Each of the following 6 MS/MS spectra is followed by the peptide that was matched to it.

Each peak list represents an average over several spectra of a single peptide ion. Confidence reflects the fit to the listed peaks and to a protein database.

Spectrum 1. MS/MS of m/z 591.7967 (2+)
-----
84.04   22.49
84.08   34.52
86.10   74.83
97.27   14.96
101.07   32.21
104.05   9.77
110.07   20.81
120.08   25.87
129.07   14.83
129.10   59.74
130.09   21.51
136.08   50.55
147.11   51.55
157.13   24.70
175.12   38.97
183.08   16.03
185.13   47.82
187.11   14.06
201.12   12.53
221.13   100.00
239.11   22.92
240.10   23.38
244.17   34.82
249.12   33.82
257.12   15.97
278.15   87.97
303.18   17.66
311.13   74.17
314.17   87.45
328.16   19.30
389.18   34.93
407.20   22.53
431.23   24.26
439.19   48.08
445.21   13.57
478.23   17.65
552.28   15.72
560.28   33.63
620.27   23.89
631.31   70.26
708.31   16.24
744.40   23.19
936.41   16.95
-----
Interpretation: Q[Gln->pyro-Glu]AQQLAEQQR
Confidence in the match: almost certain
Formula: C48H79N17O18
Fragment assignments:
84.04	a1
86.10	imm. L/I
101.07	imm. Q
175.12	y1
183.08	b2
303.18	y2
311.13	b3
314.17	LAE internal
328.16	AQQ internal
431.23	y3
439.19	b4
552.28	b5
560.28	y4
631.31	y5
744.40	y6

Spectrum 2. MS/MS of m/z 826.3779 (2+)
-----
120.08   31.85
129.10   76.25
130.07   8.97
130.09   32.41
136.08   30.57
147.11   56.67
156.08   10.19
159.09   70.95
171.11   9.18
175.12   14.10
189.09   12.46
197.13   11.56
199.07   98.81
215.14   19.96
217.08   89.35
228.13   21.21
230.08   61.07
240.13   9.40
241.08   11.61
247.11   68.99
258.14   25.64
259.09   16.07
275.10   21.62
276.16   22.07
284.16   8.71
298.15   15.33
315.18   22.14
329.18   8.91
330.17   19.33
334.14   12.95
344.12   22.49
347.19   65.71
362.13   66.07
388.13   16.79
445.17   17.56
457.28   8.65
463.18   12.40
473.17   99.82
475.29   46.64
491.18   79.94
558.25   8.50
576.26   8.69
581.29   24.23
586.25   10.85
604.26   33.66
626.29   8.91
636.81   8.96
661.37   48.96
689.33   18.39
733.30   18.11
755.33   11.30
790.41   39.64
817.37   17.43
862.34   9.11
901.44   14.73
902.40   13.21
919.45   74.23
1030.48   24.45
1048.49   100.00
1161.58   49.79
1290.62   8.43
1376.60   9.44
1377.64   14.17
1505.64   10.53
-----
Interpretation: Q[Gln->pyro-Glu]YSELEEEWKAEK
Confidence in the match: almost certain
Formula: C74H106N16O27
Fragment assignments:
129.10	y1-H2O
130.09	y1-NH3
136.08	imm. Y
147.11	y1
159.09	imm. W
189.09	SE-CO internal
199.07	SE-H2O internal
217.08	SE internal
241.08	EE-H2O internal
247.11	a2
258.14	y2-H2O
259.09	EE internal
275.10	b2
276.16	y2
315.18	WK internal
329.18	y3-H2O
330.17	y3-NH3
334.14	a3
344.12	b3-H2O
347.19	y3
362.13	b3
388.13	EEE internal
445.17	EEW internal
457.28	y4-H2O
463.18	a4
473.17	b4-H2O
475.29	y4
491.18	b4
576.26	a5
581.29	y9++
586.25	b5-H2O
604.26	b5
636.81	y10-H2O++
661.37	y5
689.33	y11++
733.30	b6
790.41	y6
817.37	precursor-H2O++
862.34	b7
901.44	y7-H2O
919.45	y7
1030.48	y8-H2O
1048.49	y8
1161.58	y9
1290.62	y10
1376.60	b11
1505.64	b12

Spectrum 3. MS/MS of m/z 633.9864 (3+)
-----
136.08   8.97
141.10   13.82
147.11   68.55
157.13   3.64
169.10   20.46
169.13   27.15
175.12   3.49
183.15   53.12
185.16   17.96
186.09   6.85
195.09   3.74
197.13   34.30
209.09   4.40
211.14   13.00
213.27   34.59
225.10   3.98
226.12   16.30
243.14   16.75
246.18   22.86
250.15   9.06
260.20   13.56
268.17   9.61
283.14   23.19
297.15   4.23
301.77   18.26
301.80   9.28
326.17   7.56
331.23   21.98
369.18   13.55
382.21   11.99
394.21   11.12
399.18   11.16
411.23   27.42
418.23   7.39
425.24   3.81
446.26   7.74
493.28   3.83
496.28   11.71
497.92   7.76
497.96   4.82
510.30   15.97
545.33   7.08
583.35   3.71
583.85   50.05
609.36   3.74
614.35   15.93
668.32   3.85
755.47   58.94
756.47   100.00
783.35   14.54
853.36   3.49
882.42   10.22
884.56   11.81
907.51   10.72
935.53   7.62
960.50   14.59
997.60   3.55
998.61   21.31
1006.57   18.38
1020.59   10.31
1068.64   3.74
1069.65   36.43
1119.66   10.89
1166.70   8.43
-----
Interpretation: PIDYLNSHGTSTPVGDVK
Confidence in the match: highly likely
Formula: C83H130N22O29
Fragment assignments:
136.08	imm. Y
147.11	y1
183.15	a2
211.14	b2
246.18	y2
326.17	b3
369.18	PVGD internal
418.23	y4
614.35	y6
960.50	y10

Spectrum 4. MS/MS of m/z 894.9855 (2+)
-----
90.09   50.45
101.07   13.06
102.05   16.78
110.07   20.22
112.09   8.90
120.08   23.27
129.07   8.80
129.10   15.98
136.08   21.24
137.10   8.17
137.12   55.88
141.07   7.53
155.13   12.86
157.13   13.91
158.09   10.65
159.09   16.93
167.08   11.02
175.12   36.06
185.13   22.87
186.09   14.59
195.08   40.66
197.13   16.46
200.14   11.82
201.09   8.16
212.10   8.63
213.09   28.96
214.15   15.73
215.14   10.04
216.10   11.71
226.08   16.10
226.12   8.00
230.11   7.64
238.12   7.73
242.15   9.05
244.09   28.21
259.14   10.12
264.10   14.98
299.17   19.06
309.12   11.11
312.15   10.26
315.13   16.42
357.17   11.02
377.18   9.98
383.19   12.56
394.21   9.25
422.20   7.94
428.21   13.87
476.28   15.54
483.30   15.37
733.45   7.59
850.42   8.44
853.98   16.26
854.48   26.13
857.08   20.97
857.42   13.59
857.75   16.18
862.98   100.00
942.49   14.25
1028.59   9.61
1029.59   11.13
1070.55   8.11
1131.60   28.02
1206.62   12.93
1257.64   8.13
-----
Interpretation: QLLM[Oxidation]RPAISASESITR
Confidence in the match: highly likely
Formula: C75H133N23O25S
Fragment assignments:
101.07	a1
102.05	imm. E
112.09	imm. R-NH3
158.09	y1-NH3
175.12	y1
214.15	a2
242.15	b2
259.14	y2-NH3
476.28	y4
850.42	y8
862.98	precursor-CH4SO++
1131.60	y11

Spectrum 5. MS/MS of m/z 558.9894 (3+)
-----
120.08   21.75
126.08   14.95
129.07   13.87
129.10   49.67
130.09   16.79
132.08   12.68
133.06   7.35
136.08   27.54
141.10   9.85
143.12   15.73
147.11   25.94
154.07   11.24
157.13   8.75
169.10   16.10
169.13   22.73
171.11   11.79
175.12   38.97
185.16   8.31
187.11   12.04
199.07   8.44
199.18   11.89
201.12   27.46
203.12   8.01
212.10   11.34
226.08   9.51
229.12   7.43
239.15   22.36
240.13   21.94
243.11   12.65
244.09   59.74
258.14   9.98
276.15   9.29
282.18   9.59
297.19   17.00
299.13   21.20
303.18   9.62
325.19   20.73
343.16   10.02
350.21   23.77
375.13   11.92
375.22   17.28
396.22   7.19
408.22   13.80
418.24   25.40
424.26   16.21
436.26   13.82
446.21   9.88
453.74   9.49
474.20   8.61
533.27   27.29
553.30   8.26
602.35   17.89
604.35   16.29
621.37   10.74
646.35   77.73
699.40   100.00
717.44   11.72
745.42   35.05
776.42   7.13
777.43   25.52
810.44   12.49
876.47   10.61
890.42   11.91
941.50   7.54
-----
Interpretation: QKPVPALNQPGGIVEK
Confidence in the match: highly likely
Formula: C75H127N21O22
Fragment assignments:
120.08	b2-H2O++
129.10	y1-H2O
130.09	y1-NH3
147.11	y1
169.10	b3-NH3++
212.10	PGG internal
239.15	b2-H2O
240.13	b2-NH3
258.14	y2-H2O
276.15	y2
282.18	PAL internal
325.19	PGGI internal
350.21	y7++
375.22	y3
396.22	PALN internal
424.26	PGGIV internal
553.30	PGGIVE internal
602.35	y6
604.35	b6-NH3
621.37	b6
699.40	y7
717.44	b7-NH3
810.44	y8-NH3
941.50	y9

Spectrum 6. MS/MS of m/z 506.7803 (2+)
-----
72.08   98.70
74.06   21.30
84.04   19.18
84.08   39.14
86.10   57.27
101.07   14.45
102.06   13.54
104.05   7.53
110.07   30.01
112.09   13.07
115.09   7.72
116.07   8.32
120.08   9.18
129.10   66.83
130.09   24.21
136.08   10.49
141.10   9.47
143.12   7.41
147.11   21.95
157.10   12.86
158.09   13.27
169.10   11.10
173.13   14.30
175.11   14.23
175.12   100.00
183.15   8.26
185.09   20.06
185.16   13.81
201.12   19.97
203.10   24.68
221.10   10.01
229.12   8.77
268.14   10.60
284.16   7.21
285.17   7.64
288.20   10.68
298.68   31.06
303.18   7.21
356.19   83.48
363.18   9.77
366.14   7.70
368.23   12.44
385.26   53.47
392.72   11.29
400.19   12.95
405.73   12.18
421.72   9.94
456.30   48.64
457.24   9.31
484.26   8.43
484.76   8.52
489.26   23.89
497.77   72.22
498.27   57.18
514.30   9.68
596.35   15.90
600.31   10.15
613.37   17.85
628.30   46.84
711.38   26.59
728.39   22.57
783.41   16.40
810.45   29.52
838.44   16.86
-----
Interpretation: QRDVEPIR
Confidence in the match: almost certain
Formula: C42H73N15O14
Fragment assignments:
72.08	imm. V
84.04	imm. E-H2O
86.10	imm. L/I
101.07	a1
102.06	imm. E
112.09	imm. R-NH3
158.09	y1-NH3
175.12	y1
201.12	VE-CO internal
229.12	VE internal
268.14	b2-NH3
285.17	b2
288.20	y2
363.18	b6++
368.23	y3-NH3
385.26	y3
400.19	b3
497.77	precursor-H2O++
498.27	precursor-NH3++
514.30	y4
600.31	a5
613.37	y5
628.30	b5
728.39	y6
810.45	a7
838.44	b7

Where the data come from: Taxon: Escherichia coli. Fragmentation was carried out by HCD.